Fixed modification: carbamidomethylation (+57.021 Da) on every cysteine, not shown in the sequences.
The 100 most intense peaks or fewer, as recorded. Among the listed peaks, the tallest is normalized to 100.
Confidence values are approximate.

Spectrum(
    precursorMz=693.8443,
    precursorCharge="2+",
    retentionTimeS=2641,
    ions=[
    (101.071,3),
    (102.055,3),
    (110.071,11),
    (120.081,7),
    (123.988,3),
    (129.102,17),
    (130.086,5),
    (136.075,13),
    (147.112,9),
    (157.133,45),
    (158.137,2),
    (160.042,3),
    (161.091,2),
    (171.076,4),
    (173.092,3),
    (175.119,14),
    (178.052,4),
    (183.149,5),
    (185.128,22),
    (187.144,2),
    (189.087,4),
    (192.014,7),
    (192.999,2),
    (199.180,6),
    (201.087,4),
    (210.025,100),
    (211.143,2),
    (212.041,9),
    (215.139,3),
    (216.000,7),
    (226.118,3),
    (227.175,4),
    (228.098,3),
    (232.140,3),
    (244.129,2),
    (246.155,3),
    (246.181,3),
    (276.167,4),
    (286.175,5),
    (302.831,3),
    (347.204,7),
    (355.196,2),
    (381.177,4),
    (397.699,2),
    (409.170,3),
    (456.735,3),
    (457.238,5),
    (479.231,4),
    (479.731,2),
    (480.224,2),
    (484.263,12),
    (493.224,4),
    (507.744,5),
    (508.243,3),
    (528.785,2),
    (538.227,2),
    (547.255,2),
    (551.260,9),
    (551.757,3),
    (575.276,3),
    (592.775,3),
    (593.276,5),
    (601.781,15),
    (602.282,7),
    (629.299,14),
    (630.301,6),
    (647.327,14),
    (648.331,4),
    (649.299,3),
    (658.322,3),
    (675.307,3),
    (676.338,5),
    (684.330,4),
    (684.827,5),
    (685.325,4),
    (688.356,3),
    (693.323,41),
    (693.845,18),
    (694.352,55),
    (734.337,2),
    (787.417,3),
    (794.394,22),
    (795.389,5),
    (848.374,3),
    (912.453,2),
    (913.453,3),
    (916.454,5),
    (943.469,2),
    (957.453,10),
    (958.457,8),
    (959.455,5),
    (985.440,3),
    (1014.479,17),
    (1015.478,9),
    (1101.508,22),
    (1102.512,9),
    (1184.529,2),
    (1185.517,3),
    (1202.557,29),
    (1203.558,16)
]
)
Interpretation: AITSGYFYHTAR (confidence 99%)
Molecular formula: C64H91N17O18
Calculated mass: 1385.6728 Da
Error: +0.9 ppm
Explained intensity: 50%
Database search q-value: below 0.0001
Source protein: Pre-mRNA-splicing factor ATP-dependent RNA helicase DHX16 (Dhx16, Q921Y1)
Location: 945-956
Protein's organism: Mus musculus
Precursor neutral mass: 1385.674 Da
Order not fixed by the main ion series: none
Identified fragments:
110.071  imm. H
120.081  imm. F
136.075  imm. Y
157.133  a2
158.137  a2 iso1
161.091  int. TS-CO
171.076  int. TS-H2O
173.092  int. TA
175.119  y1
185.128  b2
187.144  int. IT-CO
189.087  int. TS
215.139  int. IT
246.155  y2
286.175  b3
347.204  y3
355.196  b4-H2O
397.699  y6^2
409.170  int. TSGY
479.231  y7^2
479.731  y7^2 iso1
484.263  y4
507.744  y8^2
508.243  y8^2 iso1
551.260  y9^2
551.757  y9^2 iso1
575.276  b6-H2O
592.775  y10-H2O^2
593.276  y10-NH3^2
601.781  y10^2
602.282  y10^2 iso1
647.327  y5
648.331  y5 iso1
658.322  y11^2
693.845  parent^2
794.394  y6
957.453  y7
958.457  y7 iso1
959.455  y7 iso2
1014.479  y8
1015.478  y8 iso1
1101.508  y9
1102.512  y9 iso1
1185.517  y10-NH3
1202.557  y10
1203.558  y10 iso1

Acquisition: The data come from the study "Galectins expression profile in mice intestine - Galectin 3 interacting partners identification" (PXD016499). The biological source of the sample is Mus musculus. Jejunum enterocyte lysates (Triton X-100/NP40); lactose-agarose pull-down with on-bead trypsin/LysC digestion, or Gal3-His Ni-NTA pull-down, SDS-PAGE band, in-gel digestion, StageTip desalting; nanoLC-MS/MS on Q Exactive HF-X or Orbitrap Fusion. Sample conditions: strain: C57BL/6; material: jejunum enterocytes. Cleaved with trypsin. Fragmentation technique: HCD.